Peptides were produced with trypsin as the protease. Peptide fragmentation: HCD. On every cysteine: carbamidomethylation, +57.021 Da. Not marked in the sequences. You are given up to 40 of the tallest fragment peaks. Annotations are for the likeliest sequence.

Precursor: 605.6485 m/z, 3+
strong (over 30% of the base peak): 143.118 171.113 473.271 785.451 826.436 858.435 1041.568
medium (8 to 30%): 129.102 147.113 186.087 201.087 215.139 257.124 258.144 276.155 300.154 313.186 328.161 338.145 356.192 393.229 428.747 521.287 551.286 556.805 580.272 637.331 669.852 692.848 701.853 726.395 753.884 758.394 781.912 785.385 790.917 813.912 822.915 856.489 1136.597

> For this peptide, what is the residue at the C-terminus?
The residue is lysine (K).

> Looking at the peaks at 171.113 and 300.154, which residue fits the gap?
It works out to 129.041, which fits glutamate (E) (residue mass 129.043).

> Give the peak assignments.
{"y1+": 147.11, "y2+": 276.16, "y4+": 551.29, "y9+": 1136.60, "y10++": 637.33, "y11++": 701.85, "y12++": 758.39, "y13++": 822.92, "y14++": 858.44, "b2+": 171.11, "b3+": 300.15, "y1-H2O+": 129.10, "y2-H2O+": 258.14, "y11-CH4SO++": 669.85, "y11-H2O++": 692.85, "y12-CH4SO++": 726.40, "y13-CH4SO++": 790.92, "y13-H2O++": 813.91, "y14-CH4SO++": 826.44, "a2+": 143.12, "EHA internal": 338.15}

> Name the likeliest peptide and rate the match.
VAEIEHAEKEKM(+15.99)KEK, probability 99%
Looks chimeric with: VAGGAAPSKPASAK (2+, m/z 606.34): b5+ 356.19, y5+ 473.27, y8+ 785.45, y9+ 856.49, y12+ 1041.57